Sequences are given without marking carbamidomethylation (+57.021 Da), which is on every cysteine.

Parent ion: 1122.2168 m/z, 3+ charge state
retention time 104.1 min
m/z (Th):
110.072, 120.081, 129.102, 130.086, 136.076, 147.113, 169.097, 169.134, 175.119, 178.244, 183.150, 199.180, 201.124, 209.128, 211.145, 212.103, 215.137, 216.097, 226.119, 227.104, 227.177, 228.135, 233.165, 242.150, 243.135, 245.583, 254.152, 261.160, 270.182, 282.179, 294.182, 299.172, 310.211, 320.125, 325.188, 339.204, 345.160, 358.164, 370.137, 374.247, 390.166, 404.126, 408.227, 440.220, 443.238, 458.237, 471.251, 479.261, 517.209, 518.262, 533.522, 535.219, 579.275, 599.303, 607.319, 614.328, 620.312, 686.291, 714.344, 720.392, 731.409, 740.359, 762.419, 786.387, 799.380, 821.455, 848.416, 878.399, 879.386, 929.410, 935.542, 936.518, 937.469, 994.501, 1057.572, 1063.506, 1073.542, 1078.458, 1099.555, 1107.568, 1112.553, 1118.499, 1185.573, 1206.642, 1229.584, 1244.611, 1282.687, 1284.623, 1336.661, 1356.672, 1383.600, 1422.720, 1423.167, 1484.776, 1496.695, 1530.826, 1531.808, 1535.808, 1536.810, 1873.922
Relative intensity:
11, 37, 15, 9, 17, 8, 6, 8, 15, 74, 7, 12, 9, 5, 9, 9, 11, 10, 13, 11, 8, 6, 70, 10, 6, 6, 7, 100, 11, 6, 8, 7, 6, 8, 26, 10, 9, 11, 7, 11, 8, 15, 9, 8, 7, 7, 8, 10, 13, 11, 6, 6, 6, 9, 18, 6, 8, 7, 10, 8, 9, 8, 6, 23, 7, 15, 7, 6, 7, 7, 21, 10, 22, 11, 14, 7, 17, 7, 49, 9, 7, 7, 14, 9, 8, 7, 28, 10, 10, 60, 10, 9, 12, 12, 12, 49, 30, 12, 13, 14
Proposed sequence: FLIFGDSQSGDPLNPEYKPWHDTIQNAFK (prob. 99%)
Bond coverage: 16 of 28 | Precursor neutral mass: 3363.629 Da
Assignments: 110.072 [immonium H], 120.081 [immonium F], 129.102 [y1-H2O], 130.086 [y1-NH3], 136.076 [immonium Y], 147.113 [y1], 233.165 [a2], 261.160 [b2], 294.182 [y2], 320.125 [internal FGD], 325.188 [internal PLN], 374.247 [b3], 390.166 [internal PEY], 479.261 [y4], 518.262 [internal PEYK], 607.319 [y5], 714.344 [internal PLNPEY], 720.392 [y6], 821.455 [y7], 937.469 [y15++], 994.501 [y16++], 1073.542 [y9], 1099.555 [y18++], 1185.573 [y20++], 1284.623 [y22-NH3++], 1336.661 [y23++], 1356.672 [y11], 1484.776 [y12], 1873.922 [y15]

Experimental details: Sample source (organism): Moorella thermoacetica ATCC 39073. Recorded for this sample: strain: ATCC 39073. The protein sample was treated with trypsin for digestion. Instrument: Orbitrap Fusion Lumos, HCD.